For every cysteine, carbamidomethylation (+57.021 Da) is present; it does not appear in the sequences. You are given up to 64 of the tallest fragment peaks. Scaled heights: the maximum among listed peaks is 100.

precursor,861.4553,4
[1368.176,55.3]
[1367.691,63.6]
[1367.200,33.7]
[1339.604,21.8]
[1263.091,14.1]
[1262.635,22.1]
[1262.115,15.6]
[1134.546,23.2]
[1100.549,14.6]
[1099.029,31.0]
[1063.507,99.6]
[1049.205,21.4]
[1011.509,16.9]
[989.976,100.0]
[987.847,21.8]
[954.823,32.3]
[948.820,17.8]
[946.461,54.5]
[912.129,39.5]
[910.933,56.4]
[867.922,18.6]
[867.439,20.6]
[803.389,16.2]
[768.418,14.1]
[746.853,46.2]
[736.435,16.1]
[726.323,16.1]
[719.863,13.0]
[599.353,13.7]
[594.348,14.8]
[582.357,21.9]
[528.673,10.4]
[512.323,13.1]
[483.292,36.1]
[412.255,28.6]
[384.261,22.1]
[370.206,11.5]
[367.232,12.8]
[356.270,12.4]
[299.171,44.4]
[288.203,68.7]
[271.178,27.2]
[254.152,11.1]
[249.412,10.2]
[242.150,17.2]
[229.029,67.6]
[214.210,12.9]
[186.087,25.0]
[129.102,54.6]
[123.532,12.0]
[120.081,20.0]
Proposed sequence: GGALLAVKPLGPTAAFSASQIPSEREEAQYDLR (99%)
Theoretical neutral mass: 3441.7892 Da | Error: +0.8 ppm | Bond coverage: 15 of 32 | Species: Homo sapiens | Residues the ladder does not order: G1-A3, K8-L10, G11-T13, S19-Q20, P22-D31, L32-R33
What each peak is: {"288.20": "y2 +LR", "746.85": "y12(2+)", "803.39": "y13(2+) +I", "910.93": "y15(2+) +SQ", "946.46": "y16(2+) +A", "989.98": "y17(2+) +S", "1063.51": "y18(2+) +F", "1099.03": "y19(2+) +A", "1134.55": "y20(2+) +A", "1262.12": "y23(2+) +GPT", "186.09": "b3 +GGA", "299.17": "b4 +L", "412.26": "b5 +L", "483.29": "b6 +A", "582.36": "b7 +V", "271.18": "y2-NH3", "384.26": "a5", "242.15": "QI internal", "120.08": "Imm-F"}

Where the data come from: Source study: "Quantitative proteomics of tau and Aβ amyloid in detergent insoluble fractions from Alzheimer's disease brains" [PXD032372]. Origin (species): Homo sapiens. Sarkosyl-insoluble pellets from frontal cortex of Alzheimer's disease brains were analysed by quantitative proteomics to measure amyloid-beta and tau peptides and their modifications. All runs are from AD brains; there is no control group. Experimental condition: material: frontal cortex; clinical group: Alzheimer's disease. Digestion of the proteins employed trypsin. Run on Orbitrap Eclipse, fragmented with HCD.